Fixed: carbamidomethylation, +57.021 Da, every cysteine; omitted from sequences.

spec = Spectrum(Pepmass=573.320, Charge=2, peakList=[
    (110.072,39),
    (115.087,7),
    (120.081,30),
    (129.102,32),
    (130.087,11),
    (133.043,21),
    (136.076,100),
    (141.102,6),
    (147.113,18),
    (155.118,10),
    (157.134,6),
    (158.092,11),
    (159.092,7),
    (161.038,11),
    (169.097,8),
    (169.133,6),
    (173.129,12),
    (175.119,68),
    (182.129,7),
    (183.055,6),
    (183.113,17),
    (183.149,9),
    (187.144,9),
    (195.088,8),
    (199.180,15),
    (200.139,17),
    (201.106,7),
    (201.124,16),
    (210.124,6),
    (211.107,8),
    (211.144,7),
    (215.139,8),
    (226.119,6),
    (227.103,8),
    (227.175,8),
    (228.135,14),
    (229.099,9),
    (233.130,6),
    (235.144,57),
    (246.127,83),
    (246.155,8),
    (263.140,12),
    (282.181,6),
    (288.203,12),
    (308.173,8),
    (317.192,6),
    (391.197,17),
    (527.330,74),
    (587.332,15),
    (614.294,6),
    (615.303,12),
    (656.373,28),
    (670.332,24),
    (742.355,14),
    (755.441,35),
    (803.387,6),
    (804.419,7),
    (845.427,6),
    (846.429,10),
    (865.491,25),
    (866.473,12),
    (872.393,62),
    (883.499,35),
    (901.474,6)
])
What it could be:
#1 YVQVEPLAAR [high, 99%]
Mods: none
Formula: C52H84N14O15
Backbone bonds with an ion: 7 of 9
Neutral mass: 1144.625 Da
Residues whose order the peaks leave open: Y1-V2, P6-L7
Fragment ions:
Y immonium	136.076
y1-NH3	158.092
y1	175.119
internal PL-CO	183.149
internal VQ-CO	200.139
internal PL	211.144
internal EP	227.103
internal VQ	228.135
a2	235.144
y2	246.155
b2	263.140
internal PLA	282.181
y3	317.192
b3	391.197
y5	527.330
y6	656.373
y7	755.441
y8-H2O	865.491
y8-NH3	866.473
y8	883.499

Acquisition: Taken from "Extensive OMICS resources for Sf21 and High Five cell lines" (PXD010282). Organisms in this study: Spodoptera frugiperda and Trichoplusia ni. Recorded for this sample: strain: Sf21; material: cells; extract: tryptic peptides, high pH reversed-phase prefractionated; method: MaxQuant Andromeda peak list, HCD FTMS. The proteins were cleaved with trypsin. Where isotope peaks gave a fragment's charge, it was converted to its singly charged m/z.